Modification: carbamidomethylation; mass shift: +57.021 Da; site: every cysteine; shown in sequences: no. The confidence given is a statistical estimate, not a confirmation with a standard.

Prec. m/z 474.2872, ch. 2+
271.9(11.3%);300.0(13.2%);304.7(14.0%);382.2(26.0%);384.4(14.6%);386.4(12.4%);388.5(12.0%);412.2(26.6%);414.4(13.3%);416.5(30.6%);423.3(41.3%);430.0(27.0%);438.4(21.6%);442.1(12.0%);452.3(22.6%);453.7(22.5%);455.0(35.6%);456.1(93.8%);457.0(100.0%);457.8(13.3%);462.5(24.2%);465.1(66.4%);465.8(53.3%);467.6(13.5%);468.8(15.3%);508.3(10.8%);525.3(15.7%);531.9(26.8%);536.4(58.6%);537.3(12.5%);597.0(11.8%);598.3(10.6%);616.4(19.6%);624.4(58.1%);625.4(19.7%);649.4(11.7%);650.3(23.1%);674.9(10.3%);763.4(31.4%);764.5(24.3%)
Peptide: QIGIIFTR 90%
Monoisotopic mass: 946.5600 Da | Matched intensity: 23% | Backbone bonds with an ion: 3 of 7 | Source protein: ABC1 atypical kinase-like domain-containing protein (KP509_26G021700, A0A8T2RKB4) | Residues: 118-125 | Organism: Ceratopteris richardii | Observed mass: 946.560 Da | Order not shown by the fragments: Q1-G3, F6-R8
Fragment annotation: 423.3: y3; 536.4: y4; 649.4: y5; 412.2: b4; 525.3: b5; 508.3: b5-NH3; 465.1: p-H2O^2; 537.3: y4+i

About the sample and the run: organism=Ceratopteris richardii. The sample: run type: fraction series; material: frond extract; extract: native extract, size exclusion chromatography. Enzyme: trypsin. Which instrument? Orbitrap Fusion. MS2 resolution: low (0.5 m/z tolerance).